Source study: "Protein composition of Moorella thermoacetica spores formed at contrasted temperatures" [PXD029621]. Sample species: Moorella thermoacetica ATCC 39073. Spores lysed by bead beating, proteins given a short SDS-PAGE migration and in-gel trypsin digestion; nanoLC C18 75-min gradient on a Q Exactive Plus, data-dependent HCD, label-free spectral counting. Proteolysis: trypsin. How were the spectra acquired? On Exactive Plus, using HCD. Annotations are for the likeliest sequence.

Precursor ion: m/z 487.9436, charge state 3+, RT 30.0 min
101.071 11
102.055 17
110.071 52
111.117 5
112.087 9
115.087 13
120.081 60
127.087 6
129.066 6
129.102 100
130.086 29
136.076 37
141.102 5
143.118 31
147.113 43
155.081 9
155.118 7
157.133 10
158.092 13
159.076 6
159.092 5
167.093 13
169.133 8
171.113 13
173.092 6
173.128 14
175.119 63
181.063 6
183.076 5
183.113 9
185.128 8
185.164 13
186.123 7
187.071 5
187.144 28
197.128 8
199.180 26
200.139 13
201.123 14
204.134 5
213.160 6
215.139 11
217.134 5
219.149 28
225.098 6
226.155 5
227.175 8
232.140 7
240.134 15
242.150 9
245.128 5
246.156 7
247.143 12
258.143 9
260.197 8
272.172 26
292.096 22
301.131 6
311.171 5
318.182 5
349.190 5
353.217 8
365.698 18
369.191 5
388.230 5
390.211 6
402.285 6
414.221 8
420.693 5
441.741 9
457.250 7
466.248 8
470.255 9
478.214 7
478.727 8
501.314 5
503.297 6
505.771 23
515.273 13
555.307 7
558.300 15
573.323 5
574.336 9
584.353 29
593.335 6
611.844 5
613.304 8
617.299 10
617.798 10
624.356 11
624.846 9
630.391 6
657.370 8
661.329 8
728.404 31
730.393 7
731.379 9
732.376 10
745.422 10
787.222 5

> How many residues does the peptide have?
It has 13 residues.

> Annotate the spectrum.
ion	m/z
Q immonium	101.071
H immonium	110.071
R-NH3 immonium	112.087
y1-NH3	158.092
y1	175.119
b2	240.134
b3	353.217
y3	402.285
y7²⁺	441.741
y8²⁺	470.255
y9²⁺	505.771
y10²⁺	555.307
y11²⁺	611.844
y5	630.391
y6-NH3	728.404
y6	745.422

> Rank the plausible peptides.
(-17.03)-QKLVAGHDLDKVR
Match confidence: secure